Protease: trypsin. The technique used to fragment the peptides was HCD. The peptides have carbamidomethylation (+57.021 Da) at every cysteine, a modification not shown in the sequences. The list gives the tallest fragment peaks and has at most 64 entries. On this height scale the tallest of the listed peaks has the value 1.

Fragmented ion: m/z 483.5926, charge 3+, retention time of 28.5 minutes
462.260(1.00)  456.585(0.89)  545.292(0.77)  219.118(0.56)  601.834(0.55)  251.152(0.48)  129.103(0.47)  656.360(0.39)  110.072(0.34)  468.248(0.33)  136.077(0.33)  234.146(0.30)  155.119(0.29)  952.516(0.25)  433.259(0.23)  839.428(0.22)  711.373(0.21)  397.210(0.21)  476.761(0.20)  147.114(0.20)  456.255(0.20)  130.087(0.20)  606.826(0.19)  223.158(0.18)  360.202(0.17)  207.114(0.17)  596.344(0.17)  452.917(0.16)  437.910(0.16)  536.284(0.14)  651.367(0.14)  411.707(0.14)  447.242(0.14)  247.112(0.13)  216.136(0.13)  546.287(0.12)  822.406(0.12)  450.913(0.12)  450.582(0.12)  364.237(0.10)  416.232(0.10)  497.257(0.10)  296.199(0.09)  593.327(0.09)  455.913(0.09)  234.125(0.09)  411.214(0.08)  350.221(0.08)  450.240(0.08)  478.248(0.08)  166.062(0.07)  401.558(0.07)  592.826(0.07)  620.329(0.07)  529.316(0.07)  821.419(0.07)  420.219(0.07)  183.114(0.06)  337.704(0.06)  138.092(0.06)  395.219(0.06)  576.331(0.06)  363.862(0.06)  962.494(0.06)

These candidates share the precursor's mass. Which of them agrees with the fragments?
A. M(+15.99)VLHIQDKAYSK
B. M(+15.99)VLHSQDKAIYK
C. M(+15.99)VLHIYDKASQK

A
Matching b and y ions: 15 for A, 9 for B and 11 for C.

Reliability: 99%
Identified fragments:
110.072	imm(H)
129.103	y1-H2O+
130.087	y1-NH3+
136.077	imm(Y)
147.114	y1+
183.114	b2-CH4SO+
216.136	y2-H2O+
219.118	a2+
223.158	internal-LH-CO
234.146	y2+
247.112	b2+
251.152	internal-LH
296.199	b3-CH4SO+
350.221	internal-VLH
363.862	y9+++
364.237	internal-LHI
397.210	y3+
401.558	y10+++
411.214	y7-H2O++
411.707	y7-NH3++
420.219	y7++
433.259	b4-CH4SO+
450.240	y4-H2O+
462.260	p-CH4SO+++
468.248	y4+
476.761	y8++
497.257	b4+
536.284	y9-H2O++
545.292	y9++
592.826	y10-H2O++
593.327	y10-H2O++ isotope
596.344	y5+
601.834	y10++
651.367	y11++
711.373	y6+
821.419	y7-H2O+
822.406	y7-NH3+
839.428	y7+
952.516	y8+